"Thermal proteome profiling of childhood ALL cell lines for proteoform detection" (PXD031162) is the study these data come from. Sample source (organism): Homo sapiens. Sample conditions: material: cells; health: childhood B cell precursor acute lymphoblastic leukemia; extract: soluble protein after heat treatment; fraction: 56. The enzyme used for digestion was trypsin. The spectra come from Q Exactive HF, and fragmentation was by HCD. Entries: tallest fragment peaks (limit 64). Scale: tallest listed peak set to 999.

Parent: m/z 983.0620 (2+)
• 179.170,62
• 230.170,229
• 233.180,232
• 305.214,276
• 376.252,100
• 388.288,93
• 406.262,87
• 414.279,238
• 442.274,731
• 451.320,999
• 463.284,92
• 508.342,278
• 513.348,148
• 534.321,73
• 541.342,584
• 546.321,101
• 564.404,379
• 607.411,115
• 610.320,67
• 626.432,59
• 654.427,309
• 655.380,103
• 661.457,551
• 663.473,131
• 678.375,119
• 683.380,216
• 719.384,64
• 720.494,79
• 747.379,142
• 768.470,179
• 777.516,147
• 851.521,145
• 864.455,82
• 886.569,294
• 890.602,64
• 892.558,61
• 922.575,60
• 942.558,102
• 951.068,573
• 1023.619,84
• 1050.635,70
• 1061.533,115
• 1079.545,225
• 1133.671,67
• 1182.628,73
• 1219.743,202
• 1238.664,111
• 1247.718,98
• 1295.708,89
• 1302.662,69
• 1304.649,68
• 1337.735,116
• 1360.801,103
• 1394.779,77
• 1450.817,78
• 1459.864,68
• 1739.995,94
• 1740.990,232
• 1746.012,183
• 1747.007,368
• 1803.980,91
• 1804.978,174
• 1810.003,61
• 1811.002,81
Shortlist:
#1 [TMTpro]-HVINM[Oxidation]C[Carbamidomethyl]LNVIK[TMTpro]: 90%
Modifications: a TMTpro tag on the N-terminus, oxidation on M5, carbamidomethylation on C6 and a TMTpro tag on K11
Molecular formula: C74[13C]14H151N19[15N]4O22S2
Share of listed intensity explained: 49%
Bonds covered: 10 of 10
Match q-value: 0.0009
From protein: COP9 signalosome complex subunit 1 (GPS1, Q13098)
Precursor neutral mass: 1964.109 Da
Marked peaks: tag ion (305.214) | a1 (414.279) | b1 (442.274) | y1 (451.320) | a2 (513.348) | b2 (541.342) | y2 (564.404) | a3 (626.432) | b3 (654.427) | y3 (663.473) | b4 (768.470) | y4 (777.516) | y5 (890.602) | prec-CH4SO²⁺ (951.068) | y6 (1050.635) | y7-CH4SO (1133.671) | b8-CH4SO (1238.664) | y8-CH4SO (1247.718) | b8 (1302.662) | b9-CH4SO (1337.735) | y9-CH4SO (1360.801) | b10-CH4SO (1450.817) | y10-CH4SO (1459.864)
Apparently also in the isolation window: [TMTpro]-ASM[Oxidation]HPVTAMLVGK[TMTpro] (2+), giving b2 (463.284) | y2 (508.342) | y3 (607.411) | b3 (610.320) | y4 (720.494) | b4 (747.379) | y6 (922.575) | y7 (1023.619) | y9 (1219.743)